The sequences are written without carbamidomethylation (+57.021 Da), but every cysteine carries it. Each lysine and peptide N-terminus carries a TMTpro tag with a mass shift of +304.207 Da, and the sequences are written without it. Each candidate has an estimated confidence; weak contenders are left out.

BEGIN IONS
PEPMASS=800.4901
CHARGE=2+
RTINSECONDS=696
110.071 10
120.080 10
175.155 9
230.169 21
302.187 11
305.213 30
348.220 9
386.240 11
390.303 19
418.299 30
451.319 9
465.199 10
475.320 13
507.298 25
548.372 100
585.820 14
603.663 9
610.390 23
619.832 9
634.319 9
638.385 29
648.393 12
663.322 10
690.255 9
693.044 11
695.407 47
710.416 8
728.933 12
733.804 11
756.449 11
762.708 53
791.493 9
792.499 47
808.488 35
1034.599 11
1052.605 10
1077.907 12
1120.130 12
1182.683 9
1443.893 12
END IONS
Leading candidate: IGYGLPFPK
Confidence: 0.99
Lower-ranked matches: none
Modified residues: only the fixed ones; Formula: C66[13C]14H124N12[15N]4O17; Monoisotopic mass: 1598.9681 Da; Precursor error: -1.6 ppm; Explained intensity: 57%; Source protein: DnaJ homolog subfamily B member 4 (DNAJB4, Q9UDY4); Peptide ends: one end was not made by the enzyme; Order taken from the database: P6-F7
Annotated peaks: 451.319 y1, 548.372 y2, 792.499 y4, 1182.683 y8, 418.299 b1, 475.320 b2, 638.385 b3, 695.407 b4, 808.488 b5, 1052.605 b7, 1034.599 b7-H2O, 390.303 a1, 610.390 a3, 791.493 parent-H2O++, 120.080 Imm-F, 305.213 intact tag

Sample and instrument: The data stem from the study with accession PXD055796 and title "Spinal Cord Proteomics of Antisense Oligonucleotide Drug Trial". The sample was taken from Homo sapiens. Sample conditions: run type: fraction series; material: spinal cord tissue; extract: high-pH reversed-phase peptide fraction; fraction: 43. For digestion, trypsin was used. Instrument: Orbitrap Astral (fragmentation by HCD).